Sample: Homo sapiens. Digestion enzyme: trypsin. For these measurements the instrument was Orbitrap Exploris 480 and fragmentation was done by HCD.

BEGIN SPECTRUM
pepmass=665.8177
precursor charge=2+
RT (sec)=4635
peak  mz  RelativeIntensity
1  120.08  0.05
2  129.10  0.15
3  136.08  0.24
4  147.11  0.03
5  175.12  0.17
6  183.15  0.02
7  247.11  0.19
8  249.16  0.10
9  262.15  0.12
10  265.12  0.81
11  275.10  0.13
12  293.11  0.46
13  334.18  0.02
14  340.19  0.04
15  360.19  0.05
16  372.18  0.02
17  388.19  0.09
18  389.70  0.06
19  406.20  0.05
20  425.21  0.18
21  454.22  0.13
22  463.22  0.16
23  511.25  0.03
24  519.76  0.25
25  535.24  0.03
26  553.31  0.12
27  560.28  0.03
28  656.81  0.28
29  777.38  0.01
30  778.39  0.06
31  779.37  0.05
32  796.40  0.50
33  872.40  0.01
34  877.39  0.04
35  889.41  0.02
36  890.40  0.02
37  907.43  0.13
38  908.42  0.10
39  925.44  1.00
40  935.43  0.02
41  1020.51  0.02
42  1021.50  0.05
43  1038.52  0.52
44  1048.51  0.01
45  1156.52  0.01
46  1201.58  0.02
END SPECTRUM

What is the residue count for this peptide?
10 residues long.

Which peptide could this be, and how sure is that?
EYIEENKYSR (confidence 99%)

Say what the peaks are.
y1 175.12; y2 262.15; y3 425.21; y4 553.31; y5++ 334.18; y6 796.40; y7 925.44; y7++ 463.22; y8 1038.52; y8++ 519.76; y9 1201.58; b2 293.11; b3 406.20; b4 535.24; b9 1156.52; y6-H2O 778.39; y6-NH3 779.37; y6-H2O++ 389.70; y7-H2O 907.43; y7-NH3 908.42; y7-H2O++ 454.22; y8-H2O 1020.51; y8-NH3 1021.50; y8-NH3++ 511.25; b2-H2O 275.10; b3-H2O 388.19; a2 265.12; precursor-H2O++ 656.81; int(IEE) 372.18; imm(Y) 136.08

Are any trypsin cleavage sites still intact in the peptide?
1 found, after K7.

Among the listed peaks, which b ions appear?
b2, b3, b4 and b9.